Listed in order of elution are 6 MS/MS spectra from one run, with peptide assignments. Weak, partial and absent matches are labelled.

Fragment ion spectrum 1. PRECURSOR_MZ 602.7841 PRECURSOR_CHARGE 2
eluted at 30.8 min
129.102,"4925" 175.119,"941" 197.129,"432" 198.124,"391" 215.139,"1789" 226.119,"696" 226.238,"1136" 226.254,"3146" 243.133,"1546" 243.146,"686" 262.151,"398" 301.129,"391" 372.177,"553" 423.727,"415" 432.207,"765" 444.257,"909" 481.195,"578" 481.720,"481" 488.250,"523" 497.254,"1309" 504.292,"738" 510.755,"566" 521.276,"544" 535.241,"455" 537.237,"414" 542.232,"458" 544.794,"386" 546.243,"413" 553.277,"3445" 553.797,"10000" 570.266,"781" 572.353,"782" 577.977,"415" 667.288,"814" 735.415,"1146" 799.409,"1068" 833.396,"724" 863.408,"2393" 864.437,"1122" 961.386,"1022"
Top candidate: LEEYKS[Phospho]ISR - uncertain; else LEEYKS[Phospho]LSR - uncertain; else LEEYKSIS[Phospho]R - outside chance
Fragment ions (first sequence):
175.119  y1+
215.139  a2+
243.133  b2+
262.151  y2+
372.177  b3+
444.257  y4-H3PO4+
481.720  y7++
497.254  y8-H3PO4++
535.241  b4+
537.237  y8-H2O++
542.232  y4+
546.243  y8++
553.797  precursor-H3PO4++
572.353  y5-H3PO4+
735.415  y6-H3PO4+
833.396  y6+

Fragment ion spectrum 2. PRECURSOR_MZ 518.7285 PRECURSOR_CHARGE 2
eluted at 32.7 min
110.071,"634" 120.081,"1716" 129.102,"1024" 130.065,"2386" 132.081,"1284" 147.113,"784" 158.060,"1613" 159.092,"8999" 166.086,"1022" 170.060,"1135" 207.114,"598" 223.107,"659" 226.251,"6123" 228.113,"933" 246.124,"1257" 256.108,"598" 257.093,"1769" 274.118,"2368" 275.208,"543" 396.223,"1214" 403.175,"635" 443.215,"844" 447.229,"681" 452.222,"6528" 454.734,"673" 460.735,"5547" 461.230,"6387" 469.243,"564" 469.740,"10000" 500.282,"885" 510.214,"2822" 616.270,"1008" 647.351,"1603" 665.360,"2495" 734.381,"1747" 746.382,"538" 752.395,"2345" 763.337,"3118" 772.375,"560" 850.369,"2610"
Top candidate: WSFSSS[Phospho]KK - uncertain; else WSFSS[Phospho]SKK - outside chance; else WSFS[Phospho]SSKK - outside chance
Positional isomers that this scan does not fully resolve.
Fragment ions (first sequence):
120.081  imm(F)
129.102  y1-H2O+
147.113  y1+
159.092  imm(W)
246.124  a2+
256.108  b2-H2O+
274.118  b2+
275.208  y2+
403.175  b3-H2O+
469.740  precursor-H3PO4++
510.214  precursor-NH3++
616.270  y5+
665.360  y6-H3PO4+
752.395  y7-H3PO4+
763.337  y6+
850.369  y7+

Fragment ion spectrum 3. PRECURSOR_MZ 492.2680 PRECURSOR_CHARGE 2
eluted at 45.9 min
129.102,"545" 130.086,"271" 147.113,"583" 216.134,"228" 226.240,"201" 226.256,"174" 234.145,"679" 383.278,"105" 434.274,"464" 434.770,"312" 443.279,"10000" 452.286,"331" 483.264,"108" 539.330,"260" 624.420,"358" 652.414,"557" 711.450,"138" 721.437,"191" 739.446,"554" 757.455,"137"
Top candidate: LRLLSS[Phospho]SK - uncertain; else LRLLS[Phospho]SSK - outside chance
Positional isomers that this scan does not fully resolve.
Fragment ions (first sequence):
129.102  y1-H2O+
130.086  y1-NH3+
147.113  y1+
216.134  y2-H2O+
234.145  y2+
383.278  b3+
443.279  precursor-H3PO4++
483.264  precursor-H2O++
652.414  b6-H3PO4+
739.446  b7-H3PO4+

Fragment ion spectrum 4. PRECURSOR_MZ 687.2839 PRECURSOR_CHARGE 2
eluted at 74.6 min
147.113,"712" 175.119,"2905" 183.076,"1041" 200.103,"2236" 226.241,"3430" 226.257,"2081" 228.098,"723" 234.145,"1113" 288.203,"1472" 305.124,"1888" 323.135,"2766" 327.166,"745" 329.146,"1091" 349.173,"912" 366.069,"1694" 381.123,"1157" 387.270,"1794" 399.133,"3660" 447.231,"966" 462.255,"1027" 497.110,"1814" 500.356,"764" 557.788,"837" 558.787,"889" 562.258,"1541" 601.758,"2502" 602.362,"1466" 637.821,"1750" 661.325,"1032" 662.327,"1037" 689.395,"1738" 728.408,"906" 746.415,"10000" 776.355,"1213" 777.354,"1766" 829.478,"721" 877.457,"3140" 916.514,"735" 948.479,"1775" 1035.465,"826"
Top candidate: [Gln->pyro-Glu]-QSS[Phospho]MMGSSQVIR - favoured; else [Gln->pyro-Glu]-QS[Phospho]SMMGSSQVIR - outside chance
Positional isomers that this scan does not fully resolve.
Fragment ions (first sequence):
175.119  y1+
288.203  y2+
366.069  b3+
387.270  y3+
399.133  b4-H3PO4+
497.110  b4+
602.362  y5+
689.395  y6+
728.408  y7-H2O+
746.415  y7+
877.457  y8+

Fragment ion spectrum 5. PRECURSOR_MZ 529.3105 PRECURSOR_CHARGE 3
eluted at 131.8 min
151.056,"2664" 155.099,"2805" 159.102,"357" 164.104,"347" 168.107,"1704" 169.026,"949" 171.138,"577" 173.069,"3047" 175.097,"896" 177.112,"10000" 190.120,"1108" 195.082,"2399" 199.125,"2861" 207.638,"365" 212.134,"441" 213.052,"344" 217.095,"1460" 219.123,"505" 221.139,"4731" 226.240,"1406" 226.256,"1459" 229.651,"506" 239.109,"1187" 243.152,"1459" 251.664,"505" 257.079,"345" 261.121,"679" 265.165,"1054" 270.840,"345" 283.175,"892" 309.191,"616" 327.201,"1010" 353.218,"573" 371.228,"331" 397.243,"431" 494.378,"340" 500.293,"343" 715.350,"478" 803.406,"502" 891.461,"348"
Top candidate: unidentified

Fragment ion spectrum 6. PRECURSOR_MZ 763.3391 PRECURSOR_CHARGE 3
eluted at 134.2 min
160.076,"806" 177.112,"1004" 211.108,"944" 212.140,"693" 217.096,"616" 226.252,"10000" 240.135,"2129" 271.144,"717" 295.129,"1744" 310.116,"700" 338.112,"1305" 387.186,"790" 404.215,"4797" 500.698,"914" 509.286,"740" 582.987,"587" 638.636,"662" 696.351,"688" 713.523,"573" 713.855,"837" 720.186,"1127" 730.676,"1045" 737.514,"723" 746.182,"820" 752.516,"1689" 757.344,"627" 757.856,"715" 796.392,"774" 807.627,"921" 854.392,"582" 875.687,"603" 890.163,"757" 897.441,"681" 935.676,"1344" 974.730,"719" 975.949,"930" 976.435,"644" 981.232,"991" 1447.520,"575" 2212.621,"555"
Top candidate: unidentified

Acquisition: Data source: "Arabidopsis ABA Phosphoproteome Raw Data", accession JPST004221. The sample was sourced from Arabidopsis thaliana. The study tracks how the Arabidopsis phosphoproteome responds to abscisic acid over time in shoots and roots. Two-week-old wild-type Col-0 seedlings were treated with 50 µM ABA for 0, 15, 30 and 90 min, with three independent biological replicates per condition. Experimental condition: strain: Col-0; genotype: wild type; material: root; treatment: abscisic acid (ABA); dose: 50 µM; time: 0 min; extract: phosphopeptide enrichment (HAMMOC). Peptides were generated by digestion with trypsin. The measurements used Q Exactive as the mass spectrometer and HCD for fragmentation.